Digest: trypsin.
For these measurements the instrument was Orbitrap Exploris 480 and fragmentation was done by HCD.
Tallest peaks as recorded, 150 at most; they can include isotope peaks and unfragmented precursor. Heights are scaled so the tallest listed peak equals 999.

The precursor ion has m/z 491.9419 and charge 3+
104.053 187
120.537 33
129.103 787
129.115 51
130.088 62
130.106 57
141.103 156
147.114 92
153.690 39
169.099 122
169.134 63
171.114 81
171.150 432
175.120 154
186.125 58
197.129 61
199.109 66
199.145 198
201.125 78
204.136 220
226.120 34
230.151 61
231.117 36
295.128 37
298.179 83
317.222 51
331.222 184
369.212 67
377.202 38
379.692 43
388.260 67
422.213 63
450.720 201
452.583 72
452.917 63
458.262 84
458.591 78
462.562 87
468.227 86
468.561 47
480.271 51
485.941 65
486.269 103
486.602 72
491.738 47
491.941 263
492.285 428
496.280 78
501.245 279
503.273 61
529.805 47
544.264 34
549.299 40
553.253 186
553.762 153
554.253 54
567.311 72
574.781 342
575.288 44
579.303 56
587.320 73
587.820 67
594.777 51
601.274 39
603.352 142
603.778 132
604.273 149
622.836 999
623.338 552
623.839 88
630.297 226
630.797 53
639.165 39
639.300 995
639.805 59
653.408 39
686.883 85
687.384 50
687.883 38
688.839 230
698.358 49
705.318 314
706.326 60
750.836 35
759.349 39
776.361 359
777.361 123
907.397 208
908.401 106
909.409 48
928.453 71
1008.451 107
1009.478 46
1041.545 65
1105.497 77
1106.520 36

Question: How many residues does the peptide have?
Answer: 14 residues.

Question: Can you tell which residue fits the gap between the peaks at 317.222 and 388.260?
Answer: The two peaks differ by 71.038; this matches alanine (A), residue mass 71.037.

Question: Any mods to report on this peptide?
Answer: The answer is no.

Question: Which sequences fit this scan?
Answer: TKADRDALSQALGK
Confidence in the match: near certain

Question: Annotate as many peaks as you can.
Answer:
| m/z | ion |
|---|---|
| 129.103 | y1-H2O |
| 129.115 | imm(R) |
| 130.088 | y1-NH3 |
| 130.106 | y1-H2O iso1 |
| 147.114 | y1 |
| 186.125 | y2-H2O |
| 204.136 | y2 |
| 230.151 | b2 |
| 317.222 | y3 |
| 379.692 | b7++ |
| 388.260 | y4 |
| 458.262 | y13+++ |
| 485.941 | parent-H2O+++ |
| 486.269 | parent-NH3+++ |
| 486.602 | parent-NH3+++ iso1 |
| 491.941 | parent+++ |
| 529.805 | y10++ |
| 579.303 | b11++ |
| 587.320 | y11++ |
| 587.820 | y11++ iso1 |
| 603.352 | y6 |
| 622.836 | y12++ |
| 623.338 | y12++ iso1 |
| 623.839 | y12++ iso2 |
| 686.883 | y13++ |
| 687.384 | y13++ iso1 |
| 687.883 | y13++ iso2 |